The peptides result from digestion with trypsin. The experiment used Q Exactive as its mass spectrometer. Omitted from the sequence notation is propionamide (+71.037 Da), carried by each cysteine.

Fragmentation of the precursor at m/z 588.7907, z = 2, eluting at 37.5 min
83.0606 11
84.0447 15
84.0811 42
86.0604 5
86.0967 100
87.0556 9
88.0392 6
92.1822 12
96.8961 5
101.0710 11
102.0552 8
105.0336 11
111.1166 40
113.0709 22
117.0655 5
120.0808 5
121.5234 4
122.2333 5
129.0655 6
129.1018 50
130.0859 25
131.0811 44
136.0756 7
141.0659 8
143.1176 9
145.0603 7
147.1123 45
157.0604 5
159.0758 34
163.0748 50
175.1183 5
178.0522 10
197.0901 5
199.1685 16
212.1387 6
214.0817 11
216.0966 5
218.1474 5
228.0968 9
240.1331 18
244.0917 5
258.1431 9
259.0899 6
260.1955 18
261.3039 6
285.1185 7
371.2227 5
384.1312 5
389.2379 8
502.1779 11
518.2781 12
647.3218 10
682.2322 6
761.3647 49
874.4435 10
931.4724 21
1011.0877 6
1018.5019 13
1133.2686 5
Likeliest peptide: ASSGLNEEEIK (99%)
Mods: none; Calculated monoisotopic mass: 1175.5670 Da; Error: -0.1 ppm; Matched intensity: 66%; Backbone bonds with an ion: 9 of 10; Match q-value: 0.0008; Neutral mass: 1175.567 Da; Order not shown by the fragments: A1-S2
Fragment ions: 84.0447 = immonium E-18, 84.0811 = immonium K-17, 86.0967 = immonium L/I, 87.0556 = immonium N, 102.0552 = immonium E, 117.0655 = internal SG-28, 129.1018 = y1-18, 130.0859 = y1-17, 131.0811 = a2, 141.0659 = b2-18, 145.0603 = internal SG, 147.1123 = y1, 159.0758 = b2, 216.0966 = internal NE-28, 228.0968 = b3-18, 240.1331 = internal SGL-18, 244.0917 = internal NE, 258.1431 = internal SGL, 259.0899 = internal EE, 260.1955 = y2, 285.1185 = b4-18, 389.2379 = y3, 502.1779 = internal NEEE, 518.2781 = y4, 647.3218 = y5, 761.3647 = y6, 874.4435 = y7, 931.4724 = y8, 1018.5019 = y9